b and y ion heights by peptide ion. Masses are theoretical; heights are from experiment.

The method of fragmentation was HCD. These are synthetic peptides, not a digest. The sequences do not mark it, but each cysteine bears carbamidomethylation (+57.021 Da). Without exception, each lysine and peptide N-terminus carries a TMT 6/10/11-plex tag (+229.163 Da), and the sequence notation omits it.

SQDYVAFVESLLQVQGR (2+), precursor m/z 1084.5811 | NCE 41
175.119 <130> [y1]; 232.140 <60> [y2]; 317.202 <190> [b1];
360.199 <70> [y3]; 445.261 <120> [b2]; 459.267 <70> [y4];
560.288 <999> [b3]; 587.326 <50> [y5]; 700.410 <60> [y6];
723.351 <400> [b4]; 813.494 <30> [y7]; 822.419 <290> [b5];
893.457 <420> [b6]; 900.526 <150> [y8]; 1029.569 <60> [y9];
1040.525 <210> [b7]; 1128.637 <50> [y10]; 1139.593 <50> [b8];
1268.636 <40> [b9]; 1275.706 <60> [y11]; 1346.743 <100> [y12];
1355.668 <30> [b10]; 1445.811 <40> [y13]; 1608.874 <70> [y14];
1723.901 <10> [y15]

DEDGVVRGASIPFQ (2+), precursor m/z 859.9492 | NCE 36
147.076 <120> [y1]; 294.145 <240> [y2]; 345.197 <440> [b1];
391.198 <639> [y3]; 474.240 <200> [b2]; 500.767 <150> [b7 2+];
504.282 <30> [y4]; 529.277 <40> [b8 2+]; 564.796 <70> [b9 2+];
589.267 <999> [b3]; 591.314 <10> [y5]; 608.312 <619> [b10 2+];
646.288 <120> [b4]; 664.854 <420> [b11 2+]; 713.380 <320> [b12 2+];
745.357 <350> [b5]; 786.915 <330> [b13 2+]; 844.425 <230> [b6];
875.473 <50> [y8]; 974.542 <40> [y9]; 1000.526 <30> [b7];
1073.610 <20> [y10]; 1128.585 <30> [b9]; 1130.632 <729> [y11];
1215.617 <130> [b10]; 1245.659 <120> [y12]; 1328.701 <160> [b11];
1374.701 <170> [y13]

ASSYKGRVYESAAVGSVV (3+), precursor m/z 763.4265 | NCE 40
118.086 <80> [y1]; 217.155 <200> [y2]; 301.207 <200> [b1];
388.239 <60> [b2]; 475.271 <30> [b3]; 498.300 <80> [b5 2+];
604.861 <90> [b7 2+]; 638.335 <30> [b4]; 654.395 <30> [b8 2+];
735.927 <50> [b9 2+]; 800.448 <290> [b10 2+]; 843.964 <450> [b11 2+];
879.483 <999> [b12 2+]; 915.002 <929> [b13 2+]; 951.020 <80> [y16 2+];
964.536 <130> [b14 2+]; 993.046 <250> [b15 2+]; 995.593 <30> [b5];
1036.562 <60> [b16 2+]

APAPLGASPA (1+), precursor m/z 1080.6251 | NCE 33
187.108 <110> [y2]; 274.140 <70> [y3]; 301.207 <839> [b1];
398.260 <200> [b2]; 402.198 <20> [y5]; 469.297 <999> [b3];
515.282 <10> [y6]; 612.335 <490> [y7]; 679.434 <340> [b5];
683.372 <40> [y8]; 736.456 <310> [b6]; 780.425 <360> [y9];
807.493 <480> [b7]; 894.525 <529> [b8]

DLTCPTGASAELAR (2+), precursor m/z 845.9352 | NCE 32
175.119 <420> [y1]; 246.156 <60> [y2]; 345.197 <829> [b1];
359.240 <330> [y3]; 458.281 <450> [b2]; 486.759 <20> [y10 2+];
488.283 <30> [y4]; 559.329 <529> [b3]; 646.352 <100> [y6];
717.389 <60> [y7]; 719.360 <669> [b4]; 774.410 <150> [y8];
816.412 <30> [b5]; 875.458 <90> [y9]; 917.460 <150> [b6];
972.511 <999> [y10]; 974.481 <110> [b7]; 1045.519 <180> [b8];
1132.551 <609> [b9]; 1203.588 <80> [b10]; 1233.589 <490> [y12];
1332.630 <260> [b11]; 1346.673 <460> [y13]; 1445.714 <100> [b12];
1516.751 <150> [b13]